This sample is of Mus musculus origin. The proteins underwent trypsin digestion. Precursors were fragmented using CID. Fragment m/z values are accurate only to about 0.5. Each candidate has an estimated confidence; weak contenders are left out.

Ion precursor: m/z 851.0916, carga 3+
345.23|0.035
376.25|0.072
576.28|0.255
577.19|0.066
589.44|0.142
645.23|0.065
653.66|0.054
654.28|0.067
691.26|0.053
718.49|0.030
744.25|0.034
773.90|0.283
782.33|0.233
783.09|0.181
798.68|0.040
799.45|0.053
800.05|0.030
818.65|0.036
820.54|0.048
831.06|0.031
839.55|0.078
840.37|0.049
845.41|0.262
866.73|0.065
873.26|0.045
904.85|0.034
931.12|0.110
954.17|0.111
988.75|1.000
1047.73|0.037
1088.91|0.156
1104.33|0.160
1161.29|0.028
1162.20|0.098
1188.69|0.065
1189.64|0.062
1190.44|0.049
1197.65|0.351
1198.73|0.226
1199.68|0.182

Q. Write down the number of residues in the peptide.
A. Number of residues: 16.

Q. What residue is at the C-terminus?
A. K = lysine.

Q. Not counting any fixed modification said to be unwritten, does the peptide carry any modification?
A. Yes. What should be reported: a TMT 6/10/11-plex tag on the N-terminus, a TMT 6/10/11-plex tag on K11 and a TMT 6/10/11-plex tag on K16.

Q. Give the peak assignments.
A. b1+ (345.23), y1+ (376.25), y3+ (576.28), y3+ iso1 (577.19), y6++ (589.44), b4+ (645.23), y4+ (691.26), y8++ (718.49), b5+ (744.25), y9-NH3++ or y9-H2O++ (773.90), y9++ (782.33), y5+ (820.54), y10-H2O++ (831.06), b11++ (866.73), b6+ (873.26), b12++ (931.12), y12++ (954.17), b13++ (988.75), b15++ (1088.91), y15++ (1104.33)

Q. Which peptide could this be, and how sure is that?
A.
  [+229.1629]-DNGEVEDQEEK[+229.1629]EDAEK[+229.1629] | 99%

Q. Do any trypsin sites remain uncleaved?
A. n = 1; after K11.

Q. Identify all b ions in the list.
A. b1, b4, b5, b6, b11, b12, b13 and b15.

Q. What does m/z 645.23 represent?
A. m/z 645.23 corresponds to b4+, i.e. the first 4 residues (DNGE), charge 1+.